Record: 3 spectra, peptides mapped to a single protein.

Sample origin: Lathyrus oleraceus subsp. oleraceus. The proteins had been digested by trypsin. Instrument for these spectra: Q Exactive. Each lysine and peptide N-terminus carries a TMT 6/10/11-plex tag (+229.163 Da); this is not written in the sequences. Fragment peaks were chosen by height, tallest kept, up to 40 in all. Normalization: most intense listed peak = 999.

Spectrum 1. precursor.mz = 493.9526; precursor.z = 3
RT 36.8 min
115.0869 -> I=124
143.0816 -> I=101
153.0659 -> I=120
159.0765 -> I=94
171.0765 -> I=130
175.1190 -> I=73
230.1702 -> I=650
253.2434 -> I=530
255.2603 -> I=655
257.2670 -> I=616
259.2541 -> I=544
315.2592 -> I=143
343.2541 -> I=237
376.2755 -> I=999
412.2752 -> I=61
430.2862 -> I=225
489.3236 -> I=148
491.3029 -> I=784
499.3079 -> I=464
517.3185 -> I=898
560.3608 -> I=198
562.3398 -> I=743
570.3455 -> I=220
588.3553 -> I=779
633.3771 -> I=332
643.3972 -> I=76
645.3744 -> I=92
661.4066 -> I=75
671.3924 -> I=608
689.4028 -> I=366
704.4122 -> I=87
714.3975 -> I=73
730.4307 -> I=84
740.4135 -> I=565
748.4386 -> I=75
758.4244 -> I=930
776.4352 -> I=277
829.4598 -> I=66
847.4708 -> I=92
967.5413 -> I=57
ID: ISSATSAAADK, 99%
Peak annotations: 115.0869 AA-CO internal, 143.0816 AA internal, 159.0765 SA internal, 230.1702 cleaved tag, 315.2592 a1, 343.2541 b1, 376.2755 y1, 412.2752 b2-H2O, 430.2862 b2, 489.3236 a3, 491.3029 y2, 499.3079 b3-H2O, 517.3185 b3, 560.3608 a4, 562.3398 y3, 570.3455 b4-H2O, 588.3553 b4, 633.3771 y4, 661.4066 a5, 671.3924 b5-H2O, 689.4028 b5, 704.4122 y5, 748.4386 a6, 758.4244 b6-H2O, 776.4352 b6, 829.4598 b7-H2O, 847.4708 b7

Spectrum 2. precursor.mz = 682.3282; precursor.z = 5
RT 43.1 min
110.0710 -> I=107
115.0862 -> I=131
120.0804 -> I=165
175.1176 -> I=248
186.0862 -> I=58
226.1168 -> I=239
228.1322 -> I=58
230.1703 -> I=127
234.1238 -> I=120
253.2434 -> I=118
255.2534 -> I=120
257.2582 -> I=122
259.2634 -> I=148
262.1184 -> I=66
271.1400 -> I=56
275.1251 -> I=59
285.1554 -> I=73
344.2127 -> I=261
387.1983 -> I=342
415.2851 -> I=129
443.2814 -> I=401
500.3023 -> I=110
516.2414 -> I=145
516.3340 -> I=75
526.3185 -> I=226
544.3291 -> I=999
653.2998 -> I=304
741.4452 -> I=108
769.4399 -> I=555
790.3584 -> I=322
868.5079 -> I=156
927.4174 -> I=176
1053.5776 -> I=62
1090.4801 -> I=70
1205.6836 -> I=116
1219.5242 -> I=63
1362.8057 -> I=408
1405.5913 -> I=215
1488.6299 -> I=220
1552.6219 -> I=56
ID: NVTPQVQGVNFGGTNIM[Oxidation]GEEYHHHEPDR, 99%
Peak annotations: 110.0710 imm(H), 120.0804 imm(F), 175.1176 y1, 186.0862 QG internal, 226.1168 PQ internal, 228.1322 QV internal, 230.1703 cleaved tag, 234.1238 NF-CO internal, 262.1184 NF internal, 271.1400 GVN internal, 275.1251 HH internal, 285.1554 VQG internal, 344.2127 b1, 387.1983 y3, 415.2851 a2, 443.2814 b2, 516.2414 y4, 516.3340 a3, 526.3185 b3-H2O, 544.3291 b3, 653.2998 y5, 741.4452 a5, 769.4399 b5, 790.3584 y6, 868.5079 b6, 927.4174 y7, 1090.4801 y8, 1219.5242 y9, 1405.5913 y11, 1488.6299 y12-CH4SO, 1552.6219 y12

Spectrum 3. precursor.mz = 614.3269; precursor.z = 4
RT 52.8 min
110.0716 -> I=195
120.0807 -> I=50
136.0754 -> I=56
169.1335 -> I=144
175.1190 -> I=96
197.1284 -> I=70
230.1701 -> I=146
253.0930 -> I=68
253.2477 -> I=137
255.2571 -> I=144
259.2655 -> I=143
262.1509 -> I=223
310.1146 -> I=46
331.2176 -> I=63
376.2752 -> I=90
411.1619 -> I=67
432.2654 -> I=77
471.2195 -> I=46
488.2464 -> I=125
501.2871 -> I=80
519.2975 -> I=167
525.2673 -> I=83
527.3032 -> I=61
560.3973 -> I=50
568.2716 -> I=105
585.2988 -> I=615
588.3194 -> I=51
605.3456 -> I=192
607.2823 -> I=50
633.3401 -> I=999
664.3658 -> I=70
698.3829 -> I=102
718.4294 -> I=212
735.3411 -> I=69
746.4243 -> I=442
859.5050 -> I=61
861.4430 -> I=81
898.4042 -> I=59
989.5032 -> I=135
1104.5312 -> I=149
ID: TTSNLLPVTGHDQYLPPESR, 99%
Peak annotations: 110.0716 imm(H), 136.0754 imm(Y), 169.1335 PV-CO internal, 175.1190 y1, 197.1284 PV internal, 230.1701 cleaved tag, 253.0930 HD internal, 262.1509 y2, 310.1146 GHD internal, 331.2176 b1, 411.1619 TGHD internal, 432.2654 b2, 471.2195 y4-NH3, 488.2464 y4, 501.2871 b3-H2O, 519.2975 b3, 568.2716 y5-NH3, 585.2988 y5, 605.3456 a4, 607.2823 PVTGHD internal, 633.3401 b4, 698.3829 y6, 718.4294 a5, 746.4243 b5, 859.5050 b6, 861.4430 y7, 989.5032 y8, 1104.5312 y9

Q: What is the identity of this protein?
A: Low-temperature-induced 65 kDa protein (KIW84_012911, A0A9D5BIT4, Pisum sativum).

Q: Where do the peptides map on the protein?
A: NVTPQVQGVNFGGTNIMGEEYHHHEPDR (96-123), TTSNLLPVTGHDQYLPPESR (328-347), ISSATSAAADK (734-744).

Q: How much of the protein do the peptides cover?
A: 6% of the protein: 59 of 1036 residues.